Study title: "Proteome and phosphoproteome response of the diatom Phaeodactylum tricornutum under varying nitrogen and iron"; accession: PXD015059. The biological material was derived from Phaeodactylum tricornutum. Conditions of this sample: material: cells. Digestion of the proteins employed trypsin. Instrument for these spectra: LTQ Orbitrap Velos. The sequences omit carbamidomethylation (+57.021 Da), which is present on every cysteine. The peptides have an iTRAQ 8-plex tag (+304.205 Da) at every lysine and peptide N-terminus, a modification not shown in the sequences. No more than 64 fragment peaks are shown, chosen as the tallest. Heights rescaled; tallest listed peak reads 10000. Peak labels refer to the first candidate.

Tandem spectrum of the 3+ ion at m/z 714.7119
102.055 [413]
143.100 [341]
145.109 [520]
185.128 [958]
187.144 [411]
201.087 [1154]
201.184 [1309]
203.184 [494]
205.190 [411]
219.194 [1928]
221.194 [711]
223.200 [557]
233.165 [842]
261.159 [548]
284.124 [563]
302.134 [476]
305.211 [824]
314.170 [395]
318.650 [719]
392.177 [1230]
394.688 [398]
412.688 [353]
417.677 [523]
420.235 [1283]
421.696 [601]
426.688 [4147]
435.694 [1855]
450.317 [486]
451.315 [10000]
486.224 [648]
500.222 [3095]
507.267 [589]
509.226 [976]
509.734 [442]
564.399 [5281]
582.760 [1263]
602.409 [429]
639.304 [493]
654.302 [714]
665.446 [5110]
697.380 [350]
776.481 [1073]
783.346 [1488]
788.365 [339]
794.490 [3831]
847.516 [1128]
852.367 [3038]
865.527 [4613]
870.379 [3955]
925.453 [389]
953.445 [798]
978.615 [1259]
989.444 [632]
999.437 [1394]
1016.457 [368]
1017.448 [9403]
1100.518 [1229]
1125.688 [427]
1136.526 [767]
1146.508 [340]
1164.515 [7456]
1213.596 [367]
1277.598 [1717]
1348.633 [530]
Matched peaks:
y1 451.315
y2 564.399
y3 665.446
y4 794.490
y5 865.527
y6 978.615
y7 1125.688
b1 420.235
b2 507.267
b3 654.302
b4 783.346
b5 870.379
b6 1017.448
b7 1164.515
b8 1277.598
b9 1348.633
y4-18 776.481
y5-18 847.516
b5-18 852.367
b6-64 953.445
b6-18 999.437
b7-64 1100.518
b7-18 1146.508
b8-64 1213.596
a7 1136.526
int. LA 185.128
int. AE 201.087
int. FL-28 233.165
int. FL 261.159
int. AET-18 284.124
int. AET 302.134
int. LAE 314.170
E immonium 102.055
cleaved tag 305.211
Ranking: {"DSM[+15.9949]ESFFLAETLK": "99%"}
Mods: oxidation on M3; Intensity explained: 74%; Bonds covered: 12 of 12; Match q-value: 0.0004; Organism: Phaeodactylum tricornutum; Precursor neutral mass: 2141.114 Da